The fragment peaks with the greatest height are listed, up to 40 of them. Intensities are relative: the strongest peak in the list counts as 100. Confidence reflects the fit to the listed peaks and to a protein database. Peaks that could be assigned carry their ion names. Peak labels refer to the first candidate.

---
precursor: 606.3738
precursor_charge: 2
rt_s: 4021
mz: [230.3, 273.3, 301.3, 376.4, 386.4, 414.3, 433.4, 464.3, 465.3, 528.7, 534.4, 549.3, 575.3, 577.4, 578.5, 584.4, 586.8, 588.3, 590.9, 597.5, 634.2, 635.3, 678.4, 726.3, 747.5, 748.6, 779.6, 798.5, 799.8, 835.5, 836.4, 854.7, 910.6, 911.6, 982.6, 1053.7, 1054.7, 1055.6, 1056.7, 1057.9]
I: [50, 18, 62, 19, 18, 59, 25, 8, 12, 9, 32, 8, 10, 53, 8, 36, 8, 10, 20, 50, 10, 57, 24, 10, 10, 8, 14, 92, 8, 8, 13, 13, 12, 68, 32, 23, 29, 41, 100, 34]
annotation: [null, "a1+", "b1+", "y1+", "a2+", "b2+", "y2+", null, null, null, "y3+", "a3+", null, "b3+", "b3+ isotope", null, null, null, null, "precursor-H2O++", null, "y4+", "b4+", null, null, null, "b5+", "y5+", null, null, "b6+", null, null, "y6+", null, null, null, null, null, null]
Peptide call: [+229.1629]-AIYTTGK[+229.1629], 99%
Mods: a TMT 6/10/11-plex tag on the N-terminus and a TMT 6/10/11-plex tag on K7 | Elemental formula: C50[13C]8H96N10[15N]2O15 | Calculated monoisotopic mass: 1210.7327 Da | Error: +0.3 ppm | Intensity explained: 55% | Cleavages seen: 6 of 6 | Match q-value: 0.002 | From protein: DNA helicase (PAPYR_6963, A0ABQ8UJ77) | Species: Paratrimastix pyriformis | Order not fixed by the main ion series: none

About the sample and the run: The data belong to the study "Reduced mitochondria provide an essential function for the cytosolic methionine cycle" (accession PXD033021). The sample was taken from Paratrimastix pyriformis. Digestion of the proteins employed trypsin. The peptide ions were fragmented by CID; the mass spectrometer was Orbitrap Fusion. Low-resolution MS/MS; allow 0.5 m/z on fragment masses.